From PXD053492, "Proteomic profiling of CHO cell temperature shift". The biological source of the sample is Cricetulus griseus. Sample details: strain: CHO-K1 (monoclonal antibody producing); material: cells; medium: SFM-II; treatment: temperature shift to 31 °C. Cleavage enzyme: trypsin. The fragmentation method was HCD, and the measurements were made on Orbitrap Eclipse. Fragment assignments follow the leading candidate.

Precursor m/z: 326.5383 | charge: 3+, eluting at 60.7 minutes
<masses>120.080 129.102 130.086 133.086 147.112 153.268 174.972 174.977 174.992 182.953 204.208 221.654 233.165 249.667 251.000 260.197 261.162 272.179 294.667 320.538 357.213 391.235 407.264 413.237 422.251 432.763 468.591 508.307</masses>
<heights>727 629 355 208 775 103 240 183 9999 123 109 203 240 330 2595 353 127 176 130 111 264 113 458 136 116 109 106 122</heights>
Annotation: 120.080 (imm. F); 129.102 (y1-H2O); 130.086 (y1-NH3); 147.112 (y1); 260.197 (y2); 320.538 (precursor-H2O+++); 357.213 (b3); 407.264 (y3); 432.763 (y7++); 508.307 (y4)
Best match: LKDLTFLK - almost certain
PTMs: none
Formula: C47H80N10O12
Theoretical neutral mass: 976.5957 Da
Precursor error: -2.7 ppm
Bond coverage: 6 of 7
Precursor neutral mass: 976.593 Da
Order not shown by the fragments: K2-D3